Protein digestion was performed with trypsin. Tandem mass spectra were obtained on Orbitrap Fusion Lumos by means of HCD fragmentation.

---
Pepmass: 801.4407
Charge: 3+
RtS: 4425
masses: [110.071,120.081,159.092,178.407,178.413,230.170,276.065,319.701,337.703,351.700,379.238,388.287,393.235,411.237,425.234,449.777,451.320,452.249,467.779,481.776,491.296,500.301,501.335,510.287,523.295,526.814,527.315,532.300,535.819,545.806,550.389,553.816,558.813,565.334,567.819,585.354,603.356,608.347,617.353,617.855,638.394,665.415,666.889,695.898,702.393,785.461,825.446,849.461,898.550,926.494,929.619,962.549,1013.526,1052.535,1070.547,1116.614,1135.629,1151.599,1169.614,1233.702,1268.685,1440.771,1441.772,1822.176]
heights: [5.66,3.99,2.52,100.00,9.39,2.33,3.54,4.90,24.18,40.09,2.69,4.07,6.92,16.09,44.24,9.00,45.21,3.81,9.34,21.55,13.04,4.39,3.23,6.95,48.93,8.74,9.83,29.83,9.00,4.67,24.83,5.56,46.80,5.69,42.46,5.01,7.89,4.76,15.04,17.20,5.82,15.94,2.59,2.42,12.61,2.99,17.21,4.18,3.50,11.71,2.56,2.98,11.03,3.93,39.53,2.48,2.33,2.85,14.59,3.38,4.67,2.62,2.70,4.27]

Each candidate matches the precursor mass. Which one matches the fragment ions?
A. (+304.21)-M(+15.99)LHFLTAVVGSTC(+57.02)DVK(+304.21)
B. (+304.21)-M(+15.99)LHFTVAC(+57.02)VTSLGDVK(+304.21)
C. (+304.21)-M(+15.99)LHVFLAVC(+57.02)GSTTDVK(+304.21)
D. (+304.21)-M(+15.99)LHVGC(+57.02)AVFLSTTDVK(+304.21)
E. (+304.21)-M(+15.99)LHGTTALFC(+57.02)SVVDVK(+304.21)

Selected: A, (+304.21)-M(+15.99)LHFLTAVVGSTC(+57.02)DVK(+304.21). Matching the b and y ions to the spectrum gives 23 for A, 9 for B, 7 for C, 7 for D and 7 for E.

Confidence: secure, 99%
Annotated peaks: y1 +K(+304.21) (451.320) | y2 +V (550.389) | y3 +D (665.415) | y4 +C(+57.02) (825.446) | y5 +T (926.494) | y6 +S (1013.526) | y7 +G (1070.547) | y8 +V (1169.614) | y9 +V (1268.685) | y11 +TA (1440.771) | b1 +(+304.21)-M(+15.99) (452.249) | b2 +L (565.334) | b3 +H (702.393) | b3 2+ (351.700) | b4 +F (849.461) | b4 2+ (425.234) | b5 +L (962.549) | b5 2+ (481.776) | b6 2+ +T (532.300) | b7 2+ +A (567.819) | b8 +V (1233.702) | b8 2+ (617.353) | b9 2+ +V (666.889) | y7-H2O (1052.535) | y8-H2O (1151.599) | b2-CH4SO (501.335) | b3-CH4SO (638.394) | b4-CH4SO (785.461) | b5-CH4SO (898.550) | b6-H2O 2+ (523.295) | b7-H2O (1116.614) | b7-H2O 2+ (558.813) | b8-H2O 2+ (608.347) | C(+57.02)D internal (276.065) | Imm-H (110.071) | Imm-F (120.081) | b8 2+ isotope (617.855) | y11 isotope (1441.772)